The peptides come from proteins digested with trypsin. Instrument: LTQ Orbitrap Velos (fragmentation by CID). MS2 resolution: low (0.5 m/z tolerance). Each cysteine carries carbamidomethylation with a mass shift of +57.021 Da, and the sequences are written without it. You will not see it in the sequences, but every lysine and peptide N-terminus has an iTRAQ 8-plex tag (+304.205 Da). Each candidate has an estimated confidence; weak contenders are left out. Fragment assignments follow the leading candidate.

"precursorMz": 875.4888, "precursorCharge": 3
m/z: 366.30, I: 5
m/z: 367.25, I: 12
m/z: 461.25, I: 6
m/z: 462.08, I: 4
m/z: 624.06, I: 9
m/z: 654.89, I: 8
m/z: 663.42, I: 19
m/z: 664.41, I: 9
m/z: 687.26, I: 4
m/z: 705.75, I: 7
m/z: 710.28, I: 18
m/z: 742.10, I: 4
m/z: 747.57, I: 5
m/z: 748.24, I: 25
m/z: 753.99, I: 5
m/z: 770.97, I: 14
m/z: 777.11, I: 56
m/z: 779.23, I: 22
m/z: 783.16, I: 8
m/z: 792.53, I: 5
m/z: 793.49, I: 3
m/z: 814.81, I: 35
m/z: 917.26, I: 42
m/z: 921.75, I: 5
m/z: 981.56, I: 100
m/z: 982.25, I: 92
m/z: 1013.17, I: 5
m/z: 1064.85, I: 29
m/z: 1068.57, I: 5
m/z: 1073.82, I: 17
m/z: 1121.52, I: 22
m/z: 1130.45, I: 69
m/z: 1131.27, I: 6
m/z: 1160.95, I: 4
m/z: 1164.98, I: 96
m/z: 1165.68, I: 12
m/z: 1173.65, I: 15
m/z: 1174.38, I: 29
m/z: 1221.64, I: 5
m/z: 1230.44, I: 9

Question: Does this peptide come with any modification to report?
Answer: No, none.

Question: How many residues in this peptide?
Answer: It has 17 residues.

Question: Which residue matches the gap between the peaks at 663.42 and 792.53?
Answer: That is a gap of 129.11, so it matches glutamate (E) (residue mass 129.04).

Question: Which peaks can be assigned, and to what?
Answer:
981.56: b11++
1130.45: b14++
917.26: b10++
1064.85: b13-H2O++
779.23: b8++
1121.52: b14-H2O++ or b14-NH3++
663.42: y6
1073.82: b13++
1173.65: b15++
1230.44: b16++
624.06: b6++
664.41: y6 isotope
705.75: b7++
921.75: b3
366.30: y3
792.53: y7

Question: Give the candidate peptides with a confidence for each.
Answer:
- ALKPIDYFFEEPSISLF [99%]

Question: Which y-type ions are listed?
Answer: y3, y6 and y7.

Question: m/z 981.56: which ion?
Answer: m/z 981.56: b11++, the first 11 residues (ALKPIDYFFEE), charge 2+.